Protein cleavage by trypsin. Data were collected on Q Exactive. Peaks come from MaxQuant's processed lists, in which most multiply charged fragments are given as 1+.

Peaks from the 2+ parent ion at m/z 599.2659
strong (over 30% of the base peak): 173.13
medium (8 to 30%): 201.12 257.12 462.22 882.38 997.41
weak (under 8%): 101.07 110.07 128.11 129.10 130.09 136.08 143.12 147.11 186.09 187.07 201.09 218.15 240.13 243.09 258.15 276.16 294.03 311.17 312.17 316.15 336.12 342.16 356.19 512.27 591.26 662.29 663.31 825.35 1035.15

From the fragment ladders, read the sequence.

Precursor m/z 599.2659 at 2+ works out to 1196.517 Da neutral mass.

y ladder (C-terminus first), start = water + proton (19.018):
y1 147.11: +128.09 = K
y2 276.16: +129.05 = E
y ion 462.22: +186.06 = perhaps W, or A + D, or E + G (order unknown)
y ion 591.26: +129.04 = E
y ion 662.29: +71.03 = A
y ion 825.35: +163.06 = Y
y ion 882.38: +57.03 = G
y ion 997.41: +115.03 = D
Delta mass, final y ion to intact peptide (MH+): 200.11 = perhaps L/I + S, or T + V (order unknown)

Here is the b series, read from the N-terminus and starting from a proton (1.007):
b2 201.12: +200.11 = perhaps L/I + S, or T + V (order unknown)
b3 316.15: +115.03 = D

Together the steps give {200.11}DGYAE{186.06}EK, with each open stretch written as its mass.

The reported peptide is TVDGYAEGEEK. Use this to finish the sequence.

TV accounts for the 200.11 gap (calc. 200.116).
GE accounts for the 186.06 gap (calc. 186.064).
Calculated mass 1196.520 Da; observed 1196.517 Da.

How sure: high
Fragment assignments: 129.10 [y1-H2O], 130.09 [y1-NH3], 136.08 [immonium Y], 147.11 [y1], 173.13 [a2], 187.07 [internal EG], 201.09 [internal AE], 201.12 [b2], 258.15 [y2-H2O], 276.16 [y2], 316.15 [b3], 336.12 [internal DGY], 462.22 [y4], 591.26 [y5], 662.29 [y6], 825.35 [y7], 882.38 [y8], 997.41 [y9]